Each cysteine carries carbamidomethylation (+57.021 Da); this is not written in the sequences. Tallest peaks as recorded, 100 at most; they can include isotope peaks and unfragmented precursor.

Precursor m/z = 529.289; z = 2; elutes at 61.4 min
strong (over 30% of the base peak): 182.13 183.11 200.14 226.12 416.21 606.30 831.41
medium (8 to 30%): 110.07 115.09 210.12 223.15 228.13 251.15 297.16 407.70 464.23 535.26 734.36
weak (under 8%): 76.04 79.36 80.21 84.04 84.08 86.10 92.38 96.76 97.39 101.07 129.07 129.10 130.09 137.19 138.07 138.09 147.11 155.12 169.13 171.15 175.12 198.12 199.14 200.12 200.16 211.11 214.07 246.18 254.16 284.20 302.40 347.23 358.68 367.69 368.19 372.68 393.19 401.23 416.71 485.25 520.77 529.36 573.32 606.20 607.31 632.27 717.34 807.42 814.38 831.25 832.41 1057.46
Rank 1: HLAYPETVK
Certainty: good
Mods: none | Theoretical neutral mass: 1056.5604 Da | Explained intensity: 12% | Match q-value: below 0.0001 | From protein: tRNA-binding domain-containing protein (TRIADDRAFT_56472, B3RY85) | Position in protein: 256-264
Interpreted peaks:
147.11	y1
246.18	y2
347.23	y3
573.32	y5
807.42	y7
251.15	b2
485.25	b4
129.10	y1-H2O
130.09	y1-NH3
223.15	a2
520.77	parent-NH3++
84.04	imm(E-H2O)
84.08	imm(K-NH3)
86.10	imm(L/I)
110.07	imm(H)
Likely also present: QVPQAAASMR, 2+, precursor 529.77. Ions: y1 175.12, b2 228.13, y3 393.19, y4 464.23, y5 535.26, y6 606.30, y7 734.36, y8 831.41

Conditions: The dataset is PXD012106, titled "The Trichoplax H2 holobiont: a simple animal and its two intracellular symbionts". Sample organism: Trichoplax sp. H2. Sample conditions: material: whole animals. The peptides result from digestion with trypsin. Instrument = Q Exactive; fragmentation = HCD.